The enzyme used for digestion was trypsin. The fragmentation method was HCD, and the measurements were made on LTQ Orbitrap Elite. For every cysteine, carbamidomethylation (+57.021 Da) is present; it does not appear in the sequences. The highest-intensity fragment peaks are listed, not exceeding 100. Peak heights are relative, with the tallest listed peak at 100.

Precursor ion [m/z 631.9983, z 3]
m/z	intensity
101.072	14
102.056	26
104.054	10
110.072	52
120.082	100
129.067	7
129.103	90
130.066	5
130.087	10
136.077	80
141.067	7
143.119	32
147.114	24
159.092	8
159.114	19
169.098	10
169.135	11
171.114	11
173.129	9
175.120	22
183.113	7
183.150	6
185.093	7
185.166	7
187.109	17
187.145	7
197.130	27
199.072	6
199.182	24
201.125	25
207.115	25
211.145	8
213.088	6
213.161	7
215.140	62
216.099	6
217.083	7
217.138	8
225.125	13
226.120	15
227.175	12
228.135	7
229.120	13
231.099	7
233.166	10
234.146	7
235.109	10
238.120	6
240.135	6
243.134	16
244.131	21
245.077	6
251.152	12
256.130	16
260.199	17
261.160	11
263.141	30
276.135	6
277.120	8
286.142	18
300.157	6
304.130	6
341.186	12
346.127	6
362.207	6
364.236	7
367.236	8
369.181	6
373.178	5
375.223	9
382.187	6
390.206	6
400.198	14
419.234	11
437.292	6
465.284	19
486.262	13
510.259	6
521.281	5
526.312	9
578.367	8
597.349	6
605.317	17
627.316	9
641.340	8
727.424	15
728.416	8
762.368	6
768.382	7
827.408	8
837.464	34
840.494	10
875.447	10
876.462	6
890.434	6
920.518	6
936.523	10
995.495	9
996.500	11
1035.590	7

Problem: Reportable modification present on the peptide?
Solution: Nope.

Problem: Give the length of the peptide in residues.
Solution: 16 residues long.

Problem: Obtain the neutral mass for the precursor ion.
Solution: 1892.973 Da. Working: subtract the proton mass 1.00728 from the m/z, then multiply by 3.

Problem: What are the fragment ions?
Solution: 260.199 is y2+; 375.223 is y3+; 605.317 is y5+; 768.382 is y6+; 996.500 is y8+; 627.316 is y10++; 243.134 is b2+; 300.157 is b3+; 486.262 is y4-H2O+; 225.125 is b2-H2O+; 510.259 is b5-H2O+; 995.495 is b9-H2O+; 102.056 is a1+; 215.140 is a2+; 286.142 is int GID; 346.127 is int TED; 136.077 is imm. Y

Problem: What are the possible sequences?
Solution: ELGIDLKEDLYTEDKI, firm

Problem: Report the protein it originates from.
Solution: Cytochrome c oxidase subunit 6, mitochondrial (COX6, A0A1D8PH08), residues 135 to 150.

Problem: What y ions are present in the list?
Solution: y2, y3, y5, y6, y8 and y10.

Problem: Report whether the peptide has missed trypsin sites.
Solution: Missed cleavage count: 2; located after K7 and K15.

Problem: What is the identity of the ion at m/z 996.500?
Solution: At m/z 996.500: y8+, corresponding to the last 8 residues (DLYTEDKI), charge 1+.